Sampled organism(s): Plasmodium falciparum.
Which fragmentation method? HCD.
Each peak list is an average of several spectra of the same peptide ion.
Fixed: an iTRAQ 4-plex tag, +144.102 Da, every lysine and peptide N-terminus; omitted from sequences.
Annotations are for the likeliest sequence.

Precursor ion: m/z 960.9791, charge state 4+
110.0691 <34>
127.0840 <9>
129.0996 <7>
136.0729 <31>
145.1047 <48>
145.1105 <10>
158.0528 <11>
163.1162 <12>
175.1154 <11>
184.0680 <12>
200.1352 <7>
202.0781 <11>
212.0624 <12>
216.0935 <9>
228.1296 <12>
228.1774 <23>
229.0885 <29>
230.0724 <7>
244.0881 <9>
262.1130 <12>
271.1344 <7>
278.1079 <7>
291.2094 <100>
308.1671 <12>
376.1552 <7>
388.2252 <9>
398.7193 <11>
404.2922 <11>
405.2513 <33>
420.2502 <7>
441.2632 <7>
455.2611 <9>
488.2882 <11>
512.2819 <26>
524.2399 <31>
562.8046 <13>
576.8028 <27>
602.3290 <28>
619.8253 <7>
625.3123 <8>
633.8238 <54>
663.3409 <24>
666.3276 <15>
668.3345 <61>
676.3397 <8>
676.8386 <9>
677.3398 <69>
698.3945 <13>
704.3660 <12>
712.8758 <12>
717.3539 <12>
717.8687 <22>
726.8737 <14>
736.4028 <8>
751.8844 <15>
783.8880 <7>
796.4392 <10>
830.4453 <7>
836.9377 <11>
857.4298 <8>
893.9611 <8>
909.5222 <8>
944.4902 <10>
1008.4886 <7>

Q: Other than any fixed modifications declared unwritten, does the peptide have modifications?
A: Yes, it bears oxidation on M26.

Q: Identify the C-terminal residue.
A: Lysine (K).

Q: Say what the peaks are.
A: y1 +K = 291.2094, y2 +N = 405.2513, y4 +NM[Oxidation] = 666.3276, y7 +NLD = 1008.4886, y11^2 = 783.8880, b1 +Y = 308.1671, b3 +TD = 524.2399, b4 +K = 796.4392, b4^2 = 398.7193, b5 +L = 909.5222, b5^2 = 455.2611, b6^2 +N = 512.2819, b7^2 +E = 576.8028, b8^2 +N = 633.8238, b9^2 +S = 677.3398, b10^2 +V = 726.8737, b12^2 +FN = 857.4298, y2-17 = 388.2252, y3-64 = 488.2882, y4-64 = 602.3290, y5-64 = 717.3539, y6-64 = 830.4453, y7-64 = 944.4902, y11-64^2 = 751.8844, b8-17^2 = 625.3123, b9-18^2 = 668.3345, b10-18^2 = 717.8687, internal NS-18 = 184.0680, internal LN-28 = 200.1352, internal NS = 202.0781, internal NE-28 = 216.0935, internal LN = 228.1296, internal NN = 229.0885, internal DN = 230.0724, internal NE = 244.0881, internal FN = 262.1130, internal NY = 278.1079, internal FNN = 376.1552, imm Y = 136.0729, cleaved tag = 145.1047

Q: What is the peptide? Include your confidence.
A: YTDKLNENSVFNNYNGIGNKDNLDNM[Oxidation]NK
Match probability: 99%

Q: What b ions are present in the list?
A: b1, b3, b4, b5, b6, b7, b8, b9, b10 and b12.

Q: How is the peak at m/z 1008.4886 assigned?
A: Ion: y7. m/z: 1008.4886. Corresponds to the last 7 residues (NLDNMNK), charge 1+.

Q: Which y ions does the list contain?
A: y1, y2, y4, y7 and y11.